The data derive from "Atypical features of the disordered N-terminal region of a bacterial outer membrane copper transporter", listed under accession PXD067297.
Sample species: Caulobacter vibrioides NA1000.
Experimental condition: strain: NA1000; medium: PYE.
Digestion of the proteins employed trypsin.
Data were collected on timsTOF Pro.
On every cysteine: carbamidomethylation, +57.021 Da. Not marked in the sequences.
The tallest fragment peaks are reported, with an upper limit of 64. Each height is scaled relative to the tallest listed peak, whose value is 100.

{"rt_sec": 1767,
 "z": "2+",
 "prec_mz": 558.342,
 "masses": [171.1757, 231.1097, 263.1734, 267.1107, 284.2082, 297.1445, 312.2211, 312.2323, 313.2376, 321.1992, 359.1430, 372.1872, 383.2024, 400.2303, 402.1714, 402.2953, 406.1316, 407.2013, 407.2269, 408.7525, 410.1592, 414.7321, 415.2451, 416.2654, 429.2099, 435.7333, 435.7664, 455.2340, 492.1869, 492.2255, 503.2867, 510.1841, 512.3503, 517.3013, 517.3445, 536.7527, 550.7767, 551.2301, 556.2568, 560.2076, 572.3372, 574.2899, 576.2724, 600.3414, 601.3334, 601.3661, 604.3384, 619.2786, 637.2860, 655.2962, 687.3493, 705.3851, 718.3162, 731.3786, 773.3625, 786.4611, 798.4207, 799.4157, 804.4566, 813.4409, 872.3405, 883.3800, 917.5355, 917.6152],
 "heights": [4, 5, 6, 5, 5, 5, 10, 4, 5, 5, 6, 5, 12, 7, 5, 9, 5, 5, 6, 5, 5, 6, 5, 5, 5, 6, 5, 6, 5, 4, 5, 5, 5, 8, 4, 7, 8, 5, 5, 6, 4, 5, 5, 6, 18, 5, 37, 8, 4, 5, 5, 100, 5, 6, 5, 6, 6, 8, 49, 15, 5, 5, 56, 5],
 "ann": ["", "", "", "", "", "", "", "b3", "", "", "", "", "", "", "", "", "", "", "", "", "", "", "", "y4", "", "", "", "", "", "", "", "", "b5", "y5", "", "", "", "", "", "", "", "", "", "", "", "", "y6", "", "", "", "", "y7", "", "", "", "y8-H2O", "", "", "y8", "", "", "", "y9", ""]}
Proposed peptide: VVLVTSTGIAR, probability 99%
Modifications: none; Elemental formula: C49H90N14O15; Intensity explained: 45%; Cleavages seen: 6 of 10; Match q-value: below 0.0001; Protein: Chromosomal replication initiator protein DnaA (dnaA, B8GWW5); Species: Caulobacter vibrioides; Order not shown by the fragments: G8-R11